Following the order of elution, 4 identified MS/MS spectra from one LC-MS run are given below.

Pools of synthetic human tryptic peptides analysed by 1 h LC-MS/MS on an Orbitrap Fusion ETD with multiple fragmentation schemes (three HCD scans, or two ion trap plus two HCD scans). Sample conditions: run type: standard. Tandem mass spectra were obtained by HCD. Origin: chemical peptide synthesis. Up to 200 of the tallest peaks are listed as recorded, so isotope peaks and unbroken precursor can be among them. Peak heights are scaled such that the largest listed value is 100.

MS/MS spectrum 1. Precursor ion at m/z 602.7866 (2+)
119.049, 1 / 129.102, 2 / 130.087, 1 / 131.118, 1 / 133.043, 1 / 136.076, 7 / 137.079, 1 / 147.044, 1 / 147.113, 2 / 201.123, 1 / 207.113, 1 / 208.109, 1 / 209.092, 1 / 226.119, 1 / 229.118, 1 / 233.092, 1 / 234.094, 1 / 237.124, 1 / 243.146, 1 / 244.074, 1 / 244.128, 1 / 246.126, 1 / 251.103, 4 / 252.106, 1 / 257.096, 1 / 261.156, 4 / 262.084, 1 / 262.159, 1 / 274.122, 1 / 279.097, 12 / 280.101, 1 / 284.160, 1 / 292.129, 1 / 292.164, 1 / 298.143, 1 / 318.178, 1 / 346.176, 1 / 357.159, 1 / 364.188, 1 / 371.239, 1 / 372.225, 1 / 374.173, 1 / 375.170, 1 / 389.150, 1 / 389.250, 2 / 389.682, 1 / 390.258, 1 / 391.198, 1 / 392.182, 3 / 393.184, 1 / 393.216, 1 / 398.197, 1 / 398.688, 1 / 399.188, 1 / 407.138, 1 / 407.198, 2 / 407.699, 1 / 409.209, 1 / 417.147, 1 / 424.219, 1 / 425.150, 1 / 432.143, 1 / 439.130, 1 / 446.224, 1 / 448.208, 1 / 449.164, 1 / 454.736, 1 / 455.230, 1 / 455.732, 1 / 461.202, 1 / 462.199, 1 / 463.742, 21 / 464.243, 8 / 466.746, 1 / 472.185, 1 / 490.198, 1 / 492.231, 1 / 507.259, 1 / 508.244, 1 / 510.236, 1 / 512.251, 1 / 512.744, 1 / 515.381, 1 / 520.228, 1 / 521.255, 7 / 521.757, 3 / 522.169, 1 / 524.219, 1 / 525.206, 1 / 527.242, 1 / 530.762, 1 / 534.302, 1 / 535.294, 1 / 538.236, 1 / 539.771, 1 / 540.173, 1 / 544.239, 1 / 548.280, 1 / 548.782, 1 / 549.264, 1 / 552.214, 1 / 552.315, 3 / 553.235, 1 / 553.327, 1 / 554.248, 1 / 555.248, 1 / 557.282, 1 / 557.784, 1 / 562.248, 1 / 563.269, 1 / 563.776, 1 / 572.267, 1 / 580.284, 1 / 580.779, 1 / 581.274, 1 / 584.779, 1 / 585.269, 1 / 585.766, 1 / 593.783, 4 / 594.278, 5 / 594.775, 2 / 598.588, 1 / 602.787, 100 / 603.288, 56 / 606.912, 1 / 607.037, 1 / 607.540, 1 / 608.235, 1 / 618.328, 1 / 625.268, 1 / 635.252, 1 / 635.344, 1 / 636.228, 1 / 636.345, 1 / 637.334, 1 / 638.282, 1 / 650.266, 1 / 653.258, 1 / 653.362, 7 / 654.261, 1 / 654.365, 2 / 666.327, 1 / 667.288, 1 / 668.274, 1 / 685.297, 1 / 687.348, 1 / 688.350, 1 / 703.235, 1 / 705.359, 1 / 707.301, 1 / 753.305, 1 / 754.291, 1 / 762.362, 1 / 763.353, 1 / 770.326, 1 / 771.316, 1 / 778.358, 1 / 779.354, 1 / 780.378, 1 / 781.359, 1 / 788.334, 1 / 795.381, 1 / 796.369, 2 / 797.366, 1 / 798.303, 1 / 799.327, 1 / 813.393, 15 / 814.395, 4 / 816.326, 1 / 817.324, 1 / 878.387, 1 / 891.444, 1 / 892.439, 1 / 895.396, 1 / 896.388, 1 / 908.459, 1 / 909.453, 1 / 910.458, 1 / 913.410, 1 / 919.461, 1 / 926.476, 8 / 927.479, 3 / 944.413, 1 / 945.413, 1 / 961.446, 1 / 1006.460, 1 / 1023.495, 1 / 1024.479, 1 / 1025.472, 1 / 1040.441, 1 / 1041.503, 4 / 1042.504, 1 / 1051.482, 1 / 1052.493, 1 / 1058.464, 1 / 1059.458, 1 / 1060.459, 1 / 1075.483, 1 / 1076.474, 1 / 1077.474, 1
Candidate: YDIC[+57.0215]TYKNK (confidence 99%)
Peaks accounted for: y1-18 129.102 | y1-17 130.087 | imm. C(cam) 133.043 | imm. Y 136.076 | imm. Y M+1 137.079 | y1 147.113 | DI-28 internal 201.123 | DI internal 229.118 | y2-18 243.146 | C[+57.0215]T-18 internal 244.074 | y2-17 244.128 | IC[+57.0215]-28 internal 246.126 | a2 251.103 | a2 M+1 252.106 | y2 261.156 | C[+57.0215]T internal 262.084 | y2 M+1 262.159 | IC[+57.0215] internal 274.122 | b2 279.097 | b2 M+1 280.101 | YK internal 292.164 | y5-18^2+ 318.178 | IC[+57.0215]T-18 internal 357.159 | a3 364.188 | y3-18 371.239 | y3-17 372.225 | b3-18 374.173 | IC[+57.0215]T internal 375.170 | DIC[+57.0215] internal 389.150 | y3 389.250 | b3 392.182 | b3 M+1 393.184 | TYK internal 393.216 | y6-18^2+ 398.197 | y6-17^2+ 398.688 | y6-17^2+ M+1 399.188 | C[+57.0215]TY-18 internal 407.138 | y6^2+ 407.198 | y6^2+ M+1 407.699 | C[+57.0215]TY internal 425.150 | y7-18^2+ 454.736 | y7-17^2+ 455.230 | y7-17^2+ M+1 455.732 | y7^2+ 463.742 | y7^2+ M+1 464.243 | DIC[+57.0215]T internal 490.198 | TYKN internal 507.259 | y8-18^2+ 512.251 | y8-17^2+ 512.744 | y8^2+ 521.255 | y8^2+ M+1 521.757 | a4 524.219 | y4-18 534.302 | IC[+57.0215]TY internal 538.236 | b4 552.214 | y4 552.315 | prec-18^2+ 593.783 | prec-17^2+ 594.278 | prec-17^2+ M+1 594.775 | prec^2+ 602.787 | prec^2+ M+1 603.288 | a5 625.268 | b5-18 635.252 | b5 653.258 | y5 653.362 | b5 M+1 654.261 | y5 M+1 654.365 | a6 788.334 | y6-18 795.381 | y6-17 796.369 | y6-17 M+1 797.366 | y6 813.393 | y6 M+1 814.395 | b6 816.326 | b6 M+1 817.324 | y7-18 908.459 | y7-17 909.453 | y7-17 M+1 910.458 | y7 926.476 | y7 M+1 927.479 | b7 944.413 | b7 M+1 945.413 | y8-18 1023.495 | y8-17 1024.479 | b8-18 1040.441 | y8 1041.503 | y8 M+1 1042.504 | b8 1058.464 | b8 M+1 1059.458 | b8 M+2 1060.459

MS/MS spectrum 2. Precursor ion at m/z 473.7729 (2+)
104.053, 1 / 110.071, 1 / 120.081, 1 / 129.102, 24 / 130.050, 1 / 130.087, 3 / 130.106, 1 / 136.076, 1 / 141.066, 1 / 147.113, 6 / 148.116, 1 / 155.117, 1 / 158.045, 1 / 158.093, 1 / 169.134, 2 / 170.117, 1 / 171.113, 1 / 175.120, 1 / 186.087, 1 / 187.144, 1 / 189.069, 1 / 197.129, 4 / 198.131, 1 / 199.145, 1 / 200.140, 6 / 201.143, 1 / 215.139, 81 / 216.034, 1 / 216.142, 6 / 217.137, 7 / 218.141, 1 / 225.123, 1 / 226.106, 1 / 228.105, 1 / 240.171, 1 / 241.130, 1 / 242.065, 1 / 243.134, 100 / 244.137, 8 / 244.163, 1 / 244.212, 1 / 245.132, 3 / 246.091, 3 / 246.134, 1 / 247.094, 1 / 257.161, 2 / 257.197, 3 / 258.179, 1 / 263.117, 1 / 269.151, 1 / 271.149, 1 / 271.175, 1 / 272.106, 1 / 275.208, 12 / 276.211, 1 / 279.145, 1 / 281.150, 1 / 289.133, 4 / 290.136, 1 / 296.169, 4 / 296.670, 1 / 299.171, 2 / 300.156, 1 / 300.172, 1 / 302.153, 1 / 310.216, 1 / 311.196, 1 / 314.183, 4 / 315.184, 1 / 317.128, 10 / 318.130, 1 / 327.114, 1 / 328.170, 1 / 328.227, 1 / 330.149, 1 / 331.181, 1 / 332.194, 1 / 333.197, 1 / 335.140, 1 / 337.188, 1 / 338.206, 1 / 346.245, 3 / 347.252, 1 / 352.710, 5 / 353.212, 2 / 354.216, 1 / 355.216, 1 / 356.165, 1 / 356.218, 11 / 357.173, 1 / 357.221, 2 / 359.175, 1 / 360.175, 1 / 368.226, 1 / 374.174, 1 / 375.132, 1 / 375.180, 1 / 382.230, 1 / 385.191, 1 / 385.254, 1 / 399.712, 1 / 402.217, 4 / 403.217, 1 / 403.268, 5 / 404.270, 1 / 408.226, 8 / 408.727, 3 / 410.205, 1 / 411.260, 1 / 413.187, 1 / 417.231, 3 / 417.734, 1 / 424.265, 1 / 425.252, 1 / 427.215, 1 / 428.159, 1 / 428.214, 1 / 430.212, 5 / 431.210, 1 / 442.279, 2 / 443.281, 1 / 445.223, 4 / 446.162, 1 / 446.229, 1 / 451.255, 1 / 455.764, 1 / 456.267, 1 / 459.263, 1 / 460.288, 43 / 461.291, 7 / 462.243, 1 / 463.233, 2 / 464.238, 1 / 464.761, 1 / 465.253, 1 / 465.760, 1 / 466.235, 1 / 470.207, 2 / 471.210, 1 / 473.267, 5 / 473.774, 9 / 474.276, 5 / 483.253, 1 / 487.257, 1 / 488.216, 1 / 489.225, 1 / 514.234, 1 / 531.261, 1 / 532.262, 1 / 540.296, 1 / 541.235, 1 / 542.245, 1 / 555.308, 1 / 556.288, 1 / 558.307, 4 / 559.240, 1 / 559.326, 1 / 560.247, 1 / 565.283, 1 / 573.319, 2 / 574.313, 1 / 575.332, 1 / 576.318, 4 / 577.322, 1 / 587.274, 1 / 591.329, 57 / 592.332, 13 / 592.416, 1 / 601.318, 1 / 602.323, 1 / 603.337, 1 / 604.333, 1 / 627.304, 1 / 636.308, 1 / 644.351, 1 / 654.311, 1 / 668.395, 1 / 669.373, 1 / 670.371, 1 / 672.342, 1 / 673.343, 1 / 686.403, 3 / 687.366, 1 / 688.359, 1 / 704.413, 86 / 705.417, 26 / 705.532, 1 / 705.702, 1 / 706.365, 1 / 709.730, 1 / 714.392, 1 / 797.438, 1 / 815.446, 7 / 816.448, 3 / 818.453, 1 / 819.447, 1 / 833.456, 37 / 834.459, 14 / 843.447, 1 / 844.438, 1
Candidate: IEIMGGAKK (confidence 99%)
Peaks accounted for: imm. M 104.053 | y1-18 129.102 | y1-17 130.087 | y1-18 M+1 130.106 | y1 147.113 | y1 M+1 148.116 | GGA internal 186.087 | MG internal 189.069 | AK internal 200.140 | AK internal M+1 201.143 | a2 215.139 | a2 M+1 216.142 | IM-28 internal 217.137 | IM-28 internal M+1 218.141 | b2-18 225.123 | b2 243.134 | b2 M+1 244.137 | IM internal 245.132 | MGG internal 246.091 | IM internal M+1 246.134 | MGG internal M+1 247.094 | GAK internal 257.161 | y2-18 257.197 | y2-17 258.179 | y2 275.208 | y2 M+1 276.211 | y6^2+ 296.169 | y6^2+ M+1 296.670 | IMG internal 302.153 | GGAK internal 314.183 | GGAK internal M+1 315.184 | MGGA internal 317.128 | MGGA internal M+1 318.130 | a3 328.227 | b3-18 338.206 | y3 346.245 | y3 M+1 347.252 | y7^2+ 352.710 | y7^2+ M+1 353.212 | EIM-18 internal 356.165 | b3 356.218 | b3 M+1 357.221 | IMGG internal 359.175 | IMGG internal M+1 360.175 | EIM internal 374.174 | EIM internal M+1 375.180 | y4-18 385.254 | y4 403.268 | y4 M+1 404.270 | y8-18^2+ 408.226 | y8-18^2+ M+1 408.727 | y8^2+ 417.231 | y8^2+ M+1 417.734 | a4 459.263 | y5 460.288 | y5 M+1 461.291 | prec^2+ 473.774 | prec^2+ M+1 474.276 | b4 487.257 | y6 591.329 | y6 M+1 592.332 | b7 672.342 | b7 M+1 673.343 | y7 704.413 | y7 M+1 705.417 | y8-18 815.446 | y8-18 M+1 816.448 | y8 833.456 | y8 M+1 834.459

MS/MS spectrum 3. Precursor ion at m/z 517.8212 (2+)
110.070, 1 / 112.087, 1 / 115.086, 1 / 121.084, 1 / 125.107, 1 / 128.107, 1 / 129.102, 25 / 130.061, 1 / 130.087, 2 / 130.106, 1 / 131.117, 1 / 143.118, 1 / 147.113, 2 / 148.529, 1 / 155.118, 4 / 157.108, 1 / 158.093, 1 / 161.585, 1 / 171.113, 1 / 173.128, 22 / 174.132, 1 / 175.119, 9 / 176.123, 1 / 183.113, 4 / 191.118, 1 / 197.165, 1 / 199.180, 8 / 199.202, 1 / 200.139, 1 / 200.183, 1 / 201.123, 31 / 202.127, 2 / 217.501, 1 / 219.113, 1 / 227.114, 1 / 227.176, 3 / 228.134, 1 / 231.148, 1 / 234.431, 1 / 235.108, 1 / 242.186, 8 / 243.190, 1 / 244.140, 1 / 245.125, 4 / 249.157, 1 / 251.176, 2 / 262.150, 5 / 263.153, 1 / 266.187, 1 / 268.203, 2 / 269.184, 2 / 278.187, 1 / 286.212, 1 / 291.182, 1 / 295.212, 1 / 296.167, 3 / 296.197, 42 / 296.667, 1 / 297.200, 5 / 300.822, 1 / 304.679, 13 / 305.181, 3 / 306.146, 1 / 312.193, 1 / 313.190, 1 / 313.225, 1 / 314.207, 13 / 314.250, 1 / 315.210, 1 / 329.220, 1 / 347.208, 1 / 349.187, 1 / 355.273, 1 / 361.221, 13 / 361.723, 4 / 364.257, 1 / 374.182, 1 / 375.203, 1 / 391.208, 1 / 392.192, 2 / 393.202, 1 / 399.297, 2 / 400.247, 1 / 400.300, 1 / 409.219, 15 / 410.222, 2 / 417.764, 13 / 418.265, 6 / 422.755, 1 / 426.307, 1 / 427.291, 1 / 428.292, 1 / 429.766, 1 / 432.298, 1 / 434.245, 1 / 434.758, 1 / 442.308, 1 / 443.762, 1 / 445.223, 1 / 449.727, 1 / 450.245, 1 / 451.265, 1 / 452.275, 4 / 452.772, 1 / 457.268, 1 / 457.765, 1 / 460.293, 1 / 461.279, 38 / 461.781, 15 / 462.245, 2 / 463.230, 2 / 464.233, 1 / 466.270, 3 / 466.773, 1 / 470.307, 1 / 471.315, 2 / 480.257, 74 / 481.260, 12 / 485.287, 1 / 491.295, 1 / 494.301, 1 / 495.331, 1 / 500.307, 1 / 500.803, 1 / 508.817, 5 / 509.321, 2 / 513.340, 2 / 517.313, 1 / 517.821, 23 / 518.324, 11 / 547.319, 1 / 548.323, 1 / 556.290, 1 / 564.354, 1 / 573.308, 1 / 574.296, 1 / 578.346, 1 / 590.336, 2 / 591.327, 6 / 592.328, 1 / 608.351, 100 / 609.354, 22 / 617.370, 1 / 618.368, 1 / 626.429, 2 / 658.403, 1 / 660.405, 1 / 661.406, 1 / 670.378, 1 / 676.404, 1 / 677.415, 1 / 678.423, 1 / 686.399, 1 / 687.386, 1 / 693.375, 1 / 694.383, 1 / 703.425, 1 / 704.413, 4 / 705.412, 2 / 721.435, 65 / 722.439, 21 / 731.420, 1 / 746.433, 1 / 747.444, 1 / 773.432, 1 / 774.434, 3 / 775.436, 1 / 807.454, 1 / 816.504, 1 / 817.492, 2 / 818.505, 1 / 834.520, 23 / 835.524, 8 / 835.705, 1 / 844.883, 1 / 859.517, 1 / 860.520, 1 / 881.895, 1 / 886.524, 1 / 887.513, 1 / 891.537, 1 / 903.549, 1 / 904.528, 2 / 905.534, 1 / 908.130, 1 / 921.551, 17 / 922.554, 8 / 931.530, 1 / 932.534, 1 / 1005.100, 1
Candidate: LSLLKAFSR (confidence 99%)
Peaks accounted for: imm. R-17 112.087 | y1-18 157.108 | y1-17 158.093 | a2 173.128 | a2 M+1 174.132 | y1 175.119 | y1 M+1 176.123 | b2-18 183.113 | AF-28 internal 191.118 | LL-28 internal 199.180 | KA internal 200.139 | LL-28 internal M+1 200.183 | b2 201.123 | b2 M+1 202.127 | AF internal 219.113 | LL internal 227.176 | FS internal 235.108 | LK internal 242.186 | LK internal M+1 243.190 | y2-18 244.140 | y2-17 245.125 | y2 262.150 | y2 M+1 263.153 | a3 286.212 | y5-17^2+ 296.167 | b3-18 296.197 | y5-17^2+ M+1 296.667 | b3-18 M+1 297.200 | y5^2+ 304.679 | y5^2+ M+1 305.181 | AFS internal 306.146 | LKA internal 313.225 | b3 314.207 | b3 M+1 315.210 | KAF internal 347.208 | LLK internal 355.273 | y6^2+ 361.221 | y6^2+ M+1 361.723 | y3-18 391.208 | y3-17 392.192 | a4 399.297 | a4 M+1 400.300 | y3 409.219 | y3 M+1 410.222 | y7^2+ 417.764 | y7^2+ M+1 418.265 | LLKA internal 426.307 | b4 427.291 | b4 M+1 428.292 | y8-18^2+ 452.275 | y8-18^2+ M+1 452.772 | LKAF internal 460.293 | y8^2+ 461.279 | y8^2+ M+1 461.781 | y4-18 462.245 | y4-17 463.230 | y4-17 M+1 464.233 | y4 480.257 | y4 M+1 481.260 | prec-18^2+ 508.817 | prec-18^2+ M+1 509.321 | prec^2+ 517.821 | prec^2+ M+1 518.324 | y5-18 590.336 | y5-17 591.327 | y5-17 M+1 592.328 | y5 608.351 | y5 M+1 609.354 | b6 626.429 | y6-18 703.425 | y6-17 704.413 | y6-17 M+1 705.412 | y6 721.435 | y6 M+1 722.439 | y7-18 816.504 | y7-17 817.492 | y7 834.520 | y7 M+1 835.524 | y8-18 903.549 | y8-17 904.528 | y8-17 M+1 905.534 | y8 921.551 | y8 M+1 922.554

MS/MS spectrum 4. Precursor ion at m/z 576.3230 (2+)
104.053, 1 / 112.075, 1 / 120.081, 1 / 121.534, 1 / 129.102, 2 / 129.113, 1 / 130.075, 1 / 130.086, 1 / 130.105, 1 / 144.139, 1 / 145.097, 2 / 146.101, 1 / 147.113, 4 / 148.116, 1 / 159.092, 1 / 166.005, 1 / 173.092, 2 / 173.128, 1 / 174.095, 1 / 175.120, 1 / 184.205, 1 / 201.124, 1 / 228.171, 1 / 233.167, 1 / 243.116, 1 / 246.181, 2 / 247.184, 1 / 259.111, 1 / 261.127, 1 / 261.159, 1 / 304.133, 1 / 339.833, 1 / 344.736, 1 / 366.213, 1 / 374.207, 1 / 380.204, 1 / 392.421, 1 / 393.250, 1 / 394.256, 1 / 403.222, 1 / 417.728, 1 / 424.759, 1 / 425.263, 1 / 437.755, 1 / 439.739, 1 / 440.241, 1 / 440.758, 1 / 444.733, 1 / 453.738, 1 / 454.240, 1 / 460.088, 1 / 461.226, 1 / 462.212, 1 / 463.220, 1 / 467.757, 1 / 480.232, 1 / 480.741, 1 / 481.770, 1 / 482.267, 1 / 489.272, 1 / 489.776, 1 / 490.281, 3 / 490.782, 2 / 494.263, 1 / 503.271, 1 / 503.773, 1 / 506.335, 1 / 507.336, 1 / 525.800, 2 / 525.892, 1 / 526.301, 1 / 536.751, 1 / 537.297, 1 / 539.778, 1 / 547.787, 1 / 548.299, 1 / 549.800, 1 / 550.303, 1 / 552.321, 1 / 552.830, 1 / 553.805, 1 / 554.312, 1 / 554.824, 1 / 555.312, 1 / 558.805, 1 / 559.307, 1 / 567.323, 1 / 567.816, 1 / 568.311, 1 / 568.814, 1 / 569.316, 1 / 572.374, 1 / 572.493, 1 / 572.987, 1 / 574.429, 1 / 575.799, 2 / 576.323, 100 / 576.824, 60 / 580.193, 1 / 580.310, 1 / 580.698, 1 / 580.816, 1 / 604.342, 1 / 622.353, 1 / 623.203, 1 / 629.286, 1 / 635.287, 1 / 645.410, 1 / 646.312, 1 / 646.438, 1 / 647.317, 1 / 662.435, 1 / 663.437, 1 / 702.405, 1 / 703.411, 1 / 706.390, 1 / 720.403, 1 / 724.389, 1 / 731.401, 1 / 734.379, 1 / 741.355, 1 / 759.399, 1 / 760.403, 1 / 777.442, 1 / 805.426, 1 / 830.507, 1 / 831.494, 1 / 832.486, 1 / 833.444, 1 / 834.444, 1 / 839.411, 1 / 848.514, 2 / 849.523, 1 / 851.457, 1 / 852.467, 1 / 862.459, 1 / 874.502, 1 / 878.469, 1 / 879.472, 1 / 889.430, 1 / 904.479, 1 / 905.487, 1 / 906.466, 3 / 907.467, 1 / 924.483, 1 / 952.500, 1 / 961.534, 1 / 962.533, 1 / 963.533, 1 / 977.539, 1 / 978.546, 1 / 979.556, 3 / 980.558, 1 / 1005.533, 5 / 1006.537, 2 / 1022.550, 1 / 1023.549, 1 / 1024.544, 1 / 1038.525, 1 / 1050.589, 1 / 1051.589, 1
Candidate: TAMWRLFVK (confidence 99%)
Peaks accounted for: imm. M 104.053 | imm. F 120.081 | y1-18 129.102 | imm. R 129.113 | y1-17 130.086 | a2 145.097 | a2 M+1 146.101 | y1 147.113 | y1 M+1 148.116 | imm. W 159.092 | b2 173.092 | b2 M+1 174.095 | y2-18 228.171 | LF-28 internal 233.167 | y2 246.181 | y2 M+1 247.184 | LF internal 261.159 | b3 304.133 | b6^2+ 380.204 | y3 393.250 | y3 M+1 394.256 | y6^2+ 424.759 | y6^2+ M+1 425.263 | b7-18^2+ 444.733 | b7^2+ 453.738 | b7^2+ M+1 454.240 | y7-17^2+ 481.770 | y7-17^2+ M+1 482.267 | y7^2+ 490.281 | y7^2+ M+1 490.782 | b8-18^2+ 494.263 | b8^2+ 503.271 | b8^2+ M+1 503.773 | y4 506.335 | y4 M+1 507.336 | y8^2+ 525.800 | y8^2+ M+1 526.301 | prec-18^2+ 567.323 | prec-17^2+ 567.816 | prec^2+ 576.323 | prec^2+ M+1 576.824 | b5-17 629.286 | y5-17 645.410 | b5 646.312 | b5 M+1 647.317 | y5 662.435 | y5 M+1 663.437 | a6 731.401 | b6 759.399 | b6 M+1 760.403 | y6-17 831.494 | y6 848.514 | y6 M+1 849.523 | a7 878.469 | a7 M+1 879.472 | b7 906.466 | b7 M+1 907.467 | y7-17 962.533 | y7-17 M+1 963.533 | a8 977.539 | a8 M+1 978.546 | y7 979.556 | y7 M+1 980.558 | b8 1005.533 | b8 M+1 1006.537 | y8 1050.589 | y8 M+1 1051.589